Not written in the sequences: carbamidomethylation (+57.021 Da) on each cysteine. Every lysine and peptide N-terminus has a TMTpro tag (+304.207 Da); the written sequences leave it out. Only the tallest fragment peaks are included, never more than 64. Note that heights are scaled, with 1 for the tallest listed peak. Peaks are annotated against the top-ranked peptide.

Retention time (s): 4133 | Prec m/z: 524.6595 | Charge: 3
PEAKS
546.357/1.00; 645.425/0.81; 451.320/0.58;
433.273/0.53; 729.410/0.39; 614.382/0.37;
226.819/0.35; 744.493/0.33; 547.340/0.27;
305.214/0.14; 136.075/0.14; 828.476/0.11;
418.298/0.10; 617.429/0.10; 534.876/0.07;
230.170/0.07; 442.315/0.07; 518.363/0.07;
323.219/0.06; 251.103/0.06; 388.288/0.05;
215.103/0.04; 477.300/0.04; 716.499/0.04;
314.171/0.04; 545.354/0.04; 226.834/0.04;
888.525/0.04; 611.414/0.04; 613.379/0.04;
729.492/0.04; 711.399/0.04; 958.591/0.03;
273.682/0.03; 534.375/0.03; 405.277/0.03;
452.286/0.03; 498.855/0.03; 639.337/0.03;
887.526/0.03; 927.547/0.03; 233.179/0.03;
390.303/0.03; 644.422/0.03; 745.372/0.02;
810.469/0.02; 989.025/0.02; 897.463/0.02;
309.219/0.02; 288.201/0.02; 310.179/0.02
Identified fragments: 451.320 y1 +K, 614.382 y2 +Y, 729.410 y3 +D, 828.476 y4 +V, 927.547 y5 +V, 433.273 b1 +Q, 546.357 b2 +L, 645.425 b3 +V, 744.493 b4 +V, 958.591 b6 +VD, 711.399 y3-H2O, 810.469 y4-H2O, 405.277 a1, 518.363 a2, 617.429 a3, 716.499 a4, 215.103 VD internal, 314.171 VVD internal, 136.075 imm Y, 305.214 cleaved tag
Candidates, best first:
1. QLVVVDYK 0.99
Modified residues: only the fixed ones; Chemical formula: C61[13C]14H124N12[15N]4O19; Mass error: -0.8 ppm; Share of listed intensity explained: 73%; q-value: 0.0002; Source protein: Putative exonuclease (Bd3140, Q6MIL5); Position in protein: 772-779; Species: Bdellovibrio bacteriovorus; Order not shown by the fragments: none

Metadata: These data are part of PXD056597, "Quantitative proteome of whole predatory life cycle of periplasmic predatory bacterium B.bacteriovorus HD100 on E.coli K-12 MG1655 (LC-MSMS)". The specimen is from Bdellovibrio bacteriovorus HD100. The sample: strain: HD100 and K-12 MG1655; material: cell pellet; genotype: wild type; medium: Ca/HEPES buffer. Proteolysis: trypsin. Measured on Orbitrap Fusion Lumos.